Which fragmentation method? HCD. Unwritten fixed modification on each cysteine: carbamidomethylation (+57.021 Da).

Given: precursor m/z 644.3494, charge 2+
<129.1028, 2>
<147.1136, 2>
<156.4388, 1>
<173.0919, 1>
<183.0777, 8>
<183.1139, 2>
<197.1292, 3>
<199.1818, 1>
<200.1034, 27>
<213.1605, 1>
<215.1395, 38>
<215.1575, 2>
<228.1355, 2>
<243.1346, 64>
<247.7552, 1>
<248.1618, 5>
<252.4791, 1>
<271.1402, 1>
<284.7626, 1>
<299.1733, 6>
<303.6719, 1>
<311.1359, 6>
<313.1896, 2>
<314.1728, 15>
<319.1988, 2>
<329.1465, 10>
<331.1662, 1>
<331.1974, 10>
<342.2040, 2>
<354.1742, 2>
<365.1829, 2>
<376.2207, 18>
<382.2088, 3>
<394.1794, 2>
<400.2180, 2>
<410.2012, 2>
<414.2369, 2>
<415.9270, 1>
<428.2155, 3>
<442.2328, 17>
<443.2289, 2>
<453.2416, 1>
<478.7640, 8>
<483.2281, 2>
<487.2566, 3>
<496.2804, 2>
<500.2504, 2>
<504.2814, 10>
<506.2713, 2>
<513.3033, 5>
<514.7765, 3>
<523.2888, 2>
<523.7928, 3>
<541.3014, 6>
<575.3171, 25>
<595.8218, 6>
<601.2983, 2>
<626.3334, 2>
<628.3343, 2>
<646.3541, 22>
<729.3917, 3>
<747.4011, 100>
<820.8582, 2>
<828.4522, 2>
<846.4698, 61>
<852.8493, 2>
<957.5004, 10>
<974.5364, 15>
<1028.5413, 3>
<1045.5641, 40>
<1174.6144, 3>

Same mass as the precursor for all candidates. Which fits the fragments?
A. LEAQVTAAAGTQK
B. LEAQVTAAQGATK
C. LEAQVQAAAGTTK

Answer: B
Matches among the b and y ions: 15 for A, 17 for B and 12 for C.

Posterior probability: 0.99
Fragment assignments:
y1	147.1136
y2	248.1618
y3	319.1988
y4	376.2207
y5	504.2814
y6	575.3171
y7	646.3541
y8	747.4011
y9	846.4698
y10	974.5364
y11	1045.5641
y11²⁺	523.2888
y12	1174.6144
b2	243.1346
b3	314.1728
b4	442.2328
b5	541.3014
y1-H2O	129.1028
y5-NH3	487.2566
y8-H2O	729.3917
y9-H2O	828.4522
y10-NH3	957.5004
y10-H2O²⁺	478.7640
y11-NH3	1028.5413
y11-NH3²⁺	514.7765
a2	215.1395
a4	414.2369
a5	513.3033
internal TA	173.0919
internal AQ	200.1034
internal QV	228.1355
internal AAQ	271.1402
internal AQV	299.1733
internal EAQ-H2O	311.1359
internal EAQ	329.1465
internal AQVT	400.2180
internal EAQV	428.2155